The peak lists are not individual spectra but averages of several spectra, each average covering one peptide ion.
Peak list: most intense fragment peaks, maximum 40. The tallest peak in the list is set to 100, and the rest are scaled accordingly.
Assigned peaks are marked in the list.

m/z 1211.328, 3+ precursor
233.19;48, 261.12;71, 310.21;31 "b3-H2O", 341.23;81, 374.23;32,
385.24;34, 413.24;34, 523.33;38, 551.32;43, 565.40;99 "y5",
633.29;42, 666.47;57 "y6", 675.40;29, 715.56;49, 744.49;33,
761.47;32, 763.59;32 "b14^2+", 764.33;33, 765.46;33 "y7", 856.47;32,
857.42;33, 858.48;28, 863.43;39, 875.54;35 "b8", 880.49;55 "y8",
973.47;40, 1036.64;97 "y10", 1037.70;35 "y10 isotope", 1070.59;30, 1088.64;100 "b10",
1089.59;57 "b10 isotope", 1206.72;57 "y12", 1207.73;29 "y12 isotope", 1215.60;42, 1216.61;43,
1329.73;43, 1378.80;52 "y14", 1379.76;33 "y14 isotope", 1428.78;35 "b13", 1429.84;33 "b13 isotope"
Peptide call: ITLQN(deam)GKL(+6)NVPENPIIPYIEGDGIGVDVTPAML(+6)K 85%
Molecular formula: C151[13C]12H267N39O51S
Share of listed intensity explained: 48%
From protein: Isocitrate dehydrogenase [NADP] (icd, P08200)
Location: 14-47
Taxon: Escherichia coli

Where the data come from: The sample originates from Escherichia coli. Ion dissociation was performed by HCD. Fragment masses are of low resolution, good to about 0.5 m/z.